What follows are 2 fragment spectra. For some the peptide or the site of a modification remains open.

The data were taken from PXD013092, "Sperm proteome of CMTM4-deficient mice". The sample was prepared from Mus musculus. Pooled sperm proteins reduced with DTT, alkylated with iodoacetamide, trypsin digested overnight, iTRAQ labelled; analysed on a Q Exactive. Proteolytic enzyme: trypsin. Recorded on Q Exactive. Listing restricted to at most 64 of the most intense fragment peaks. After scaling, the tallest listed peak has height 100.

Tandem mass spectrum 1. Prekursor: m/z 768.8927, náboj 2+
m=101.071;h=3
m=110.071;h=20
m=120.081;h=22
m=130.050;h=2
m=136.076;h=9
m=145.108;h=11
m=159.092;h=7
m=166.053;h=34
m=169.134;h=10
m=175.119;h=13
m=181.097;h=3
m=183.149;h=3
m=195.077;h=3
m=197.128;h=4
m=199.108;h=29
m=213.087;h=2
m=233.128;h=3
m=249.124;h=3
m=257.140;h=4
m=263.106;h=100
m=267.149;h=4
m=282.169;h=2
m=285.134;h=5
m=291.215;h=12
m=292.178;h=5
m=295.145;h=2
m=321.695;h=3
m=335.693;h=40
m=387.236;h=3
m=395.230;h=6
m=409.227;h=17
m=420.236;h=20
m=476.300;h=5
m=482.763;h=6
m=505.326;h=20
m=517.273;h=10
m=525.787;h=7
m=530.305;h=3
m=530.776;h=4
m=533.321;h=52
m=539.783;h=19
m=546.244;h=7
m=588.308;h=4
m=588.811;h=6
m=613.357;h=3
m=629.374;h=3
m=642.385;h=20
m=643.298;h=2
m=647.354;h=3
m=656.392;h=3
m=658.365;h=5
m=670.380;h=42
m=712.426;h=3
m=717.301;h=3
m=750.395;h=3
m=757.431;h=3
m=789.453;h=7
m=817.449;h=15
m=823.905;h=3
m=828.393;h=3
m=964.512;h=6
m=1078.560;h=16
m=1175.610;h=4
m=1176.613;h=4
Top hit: (itraq4)-FAGLHFFNPVPM(ox) (likely, 75%); alternatively (itraq4)-FAGLHFFNPVP(ox)M (long shot, 25%)
Localization is not certain.
Ions assigned for the first candidate: y2 263.106 | b4 533.321 | b5 670.380 | y1 166.053 | y2-CH4SO 199.108 | immonium F 120.081 | b3 420.236 | a5 642.385 | immonium H 110.071 | a4 505.326 | b8(2+) 539.783 | b6(2+) 409.227 | b8 1078.560 | b6 817.449 | whole tag 145.108 | internal-PV-CO 169.134 | a6 789.453 | internal-HFFN 546.244 | b7(2+) 482.763 | b9(2+) iso1 588.811 | b7 964.512 | y4-CH4SO 395.230 | b1 292.178 | internal-HF 285.134 | b9(2+) 588.308 | b8-H2O(2+) 530.776 | b9 iso1 1176.613 | internal-FF-CO 267.149 | internal-PV 197.128 | internal-HF-CO 257.140 | b9 1175.610 | internal-FF 295.145

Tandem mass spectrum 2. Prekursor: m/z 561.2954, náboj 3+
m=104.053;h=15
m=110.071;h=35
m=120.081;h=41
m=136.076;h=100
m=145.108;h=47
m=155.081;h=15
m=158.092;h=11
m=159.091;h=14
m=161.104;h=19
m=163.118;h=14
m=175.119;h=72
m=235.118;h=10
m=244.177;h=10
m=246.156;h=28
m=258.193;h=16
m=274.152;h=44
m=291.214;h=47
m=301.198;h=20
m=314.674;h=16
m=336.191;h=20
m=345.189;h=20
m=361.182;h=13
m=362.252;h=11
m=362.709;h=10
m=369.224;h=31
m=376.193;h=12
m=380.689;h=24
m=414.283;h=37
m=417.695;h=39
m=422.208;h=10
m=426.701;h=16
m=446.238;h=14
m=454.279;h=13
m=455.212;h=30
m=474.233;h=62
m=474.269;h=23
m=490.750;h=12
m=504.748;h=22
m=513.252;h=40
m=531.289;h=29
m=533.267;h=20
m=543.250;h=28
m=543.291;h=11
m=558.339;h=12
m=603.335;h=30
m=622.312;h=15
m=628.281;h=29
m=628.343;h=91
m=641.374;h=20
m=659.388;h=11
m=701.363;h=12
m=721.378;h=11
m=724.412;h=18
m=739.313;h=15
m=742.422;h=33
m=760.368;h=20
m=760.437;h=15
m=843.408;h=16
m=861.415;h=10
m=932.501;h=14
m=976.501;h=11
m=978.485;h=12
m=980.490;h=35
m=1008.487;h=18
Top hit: (itraq4)-VLSGGTTMYPGIADR (toss-up, 50%); alternatively (itraq4)-VLSGGTTMYPGLADR (toss-up, 50%)
Mass alone cannot separate the I and L versions.
Ions assigned for the first candidate: immonium Y 136.076 | y6 628.343 | y1 175.119 | whole tag 145.108 | b7-H2O 742.422 | y5 531.289 | y4 474.269 | b6-H2O 641.374 | y6(2+) 314.674 | immonium M 104.053 | b7 760.437 | y3 361.182 | b5 558.339 | y1-NH3 158.092 | b6 659.388 | b1 244.177